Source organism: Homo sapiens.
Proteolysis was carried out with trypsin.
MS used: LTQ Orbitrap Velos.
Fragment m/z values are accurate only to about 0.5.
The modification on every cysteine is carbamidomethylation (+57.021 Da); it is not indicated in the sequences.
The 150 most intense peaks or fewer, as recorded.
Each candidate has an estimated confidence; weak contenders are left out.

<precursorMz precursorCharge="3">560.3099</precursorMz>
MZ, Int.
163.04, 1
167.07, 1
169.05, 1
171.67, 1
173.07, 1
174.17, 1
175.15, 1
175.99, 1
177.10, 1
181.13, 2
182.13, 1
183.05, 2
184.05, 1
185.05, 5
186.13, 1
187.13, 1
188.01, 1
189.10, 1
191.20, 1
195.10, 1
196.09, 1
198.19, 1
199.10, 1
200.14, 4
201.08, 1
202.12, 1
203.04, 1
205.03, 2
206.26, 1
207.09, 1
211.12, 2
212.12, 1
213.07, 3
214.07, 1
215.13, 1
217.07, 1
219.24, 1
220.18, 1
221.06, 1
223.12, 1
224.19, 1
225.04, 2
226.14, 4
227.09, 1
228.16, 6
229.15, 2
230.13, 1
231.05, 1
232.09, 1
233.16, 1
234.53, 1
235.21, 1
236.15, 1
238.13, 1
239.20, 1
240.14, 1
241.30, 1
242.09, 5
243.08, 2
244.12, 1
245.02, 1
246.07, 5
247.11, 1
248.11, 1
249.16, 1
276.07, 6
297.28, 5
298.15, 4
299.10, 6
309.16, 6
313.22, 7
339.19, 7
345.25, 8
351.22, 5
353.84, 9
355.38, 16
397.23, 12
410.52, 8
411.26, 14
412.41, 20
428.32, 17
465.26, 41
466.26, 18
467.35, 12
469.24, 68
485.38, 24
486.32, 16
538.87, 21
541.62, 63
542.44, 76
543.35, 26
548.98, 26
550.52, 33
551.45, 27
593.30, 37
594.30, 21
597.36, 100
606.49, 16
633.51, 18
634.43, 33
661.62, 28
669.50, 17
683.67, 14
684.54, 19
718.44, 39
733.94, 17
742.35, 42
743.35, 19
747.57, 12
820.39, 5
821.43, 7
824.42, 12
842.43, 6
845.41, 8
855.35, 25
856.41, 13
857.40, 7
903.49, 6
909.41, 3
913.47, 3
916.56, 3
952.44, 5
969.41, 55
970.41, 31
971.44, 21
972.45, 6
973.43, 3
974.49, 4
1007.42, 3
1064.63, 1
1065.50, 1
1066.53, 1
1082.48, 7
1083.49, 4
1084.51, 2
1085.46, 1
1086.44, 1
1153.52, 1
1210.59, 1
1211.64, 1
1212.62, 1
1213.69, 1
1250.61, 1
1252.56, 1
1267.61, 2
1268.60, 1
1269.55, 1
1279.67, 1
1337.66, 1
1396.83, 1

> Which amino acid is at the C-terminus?
Residue: arginine (R).

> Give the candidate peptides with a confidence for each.
SPLVMDVLNIQGVQR(+10) [firm]

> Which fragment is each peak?
313.22: y2, 412.41: y3, 469.24: y4, 597.36: y5, 299.10: y5^2, 824.42: y7, 397.23: b4, 742.35: b7, 855.35: b8, 428.32: b8^2, 969.41: b9, 485.38: b9^2, 1082.48: b10, 541.62: b10^2, 634.43: b12^2, 683.67: b13^2, 952.44: b9-NH3, 743.35: b7 M+1, 856.41: b8 M+1, 970.41: b9 M+1, 1083.49: b10 M+1

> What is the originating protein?
Cytoplasmic dynein 1 heavy chain 1 (DYNC1H1, Q14204), residues 1585 to 1599.

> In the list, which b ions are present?
b4, b7, b8, b9, b10, b12 and b13.